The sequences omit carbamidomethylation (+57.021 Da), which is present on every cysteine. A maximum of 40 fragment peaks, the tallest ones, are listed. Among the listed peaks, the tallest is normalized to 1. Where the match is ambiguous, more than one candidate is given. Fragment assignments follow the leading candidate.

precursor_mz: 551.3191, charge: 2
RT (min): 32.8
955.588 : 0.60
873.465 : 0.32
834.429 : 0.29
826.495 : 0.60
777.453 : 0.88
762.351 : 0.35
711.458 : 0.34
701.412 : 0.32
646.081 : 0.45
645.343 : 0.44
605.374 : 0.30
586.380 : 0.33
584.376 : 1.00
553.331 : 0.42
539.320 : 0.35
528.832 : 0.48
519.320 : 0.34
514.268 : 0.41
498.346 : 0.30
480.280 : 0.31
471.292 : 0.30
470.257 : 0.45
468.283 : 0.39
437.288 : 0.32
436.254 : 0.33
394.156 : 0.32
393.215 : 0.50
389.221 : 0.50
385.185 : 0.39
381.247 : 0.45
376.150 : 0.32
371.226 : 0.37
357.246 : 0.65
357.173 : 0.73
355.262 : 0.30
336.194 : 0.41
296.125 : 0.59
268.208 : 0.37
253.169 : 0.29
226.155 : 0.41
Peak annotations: 357.246 -> y3 +LPK, 584.376 -> y5 +VQ, 826.495 -> y7 +LE, 389.221 -> b3 +M(ox)KL, 226.155 -> y2-H2O, 468.283 -> y4-NH3, 553.331 -> b5-CH4SO, 519.320 -> parent-CH4SO++
Assignment: M(ox)KLEVQLPK
Assignment confidence: 0.98
Modified residues: oxidation on M1
Chemical formula: C49H88N12O14S
Error: -2.5 ppm
Intensity explained: 25%
Backbone bonds with an ion: 4 of 8
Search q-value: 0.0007
Observed mass: 1100.624 Da
Order not shown by the fragments: M1-K2, V5-Q6, L7-K9

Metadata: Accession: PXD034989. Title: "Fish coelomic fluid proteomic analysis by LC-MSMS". enzyme=trypsin. Instrument = timsTOF Pro.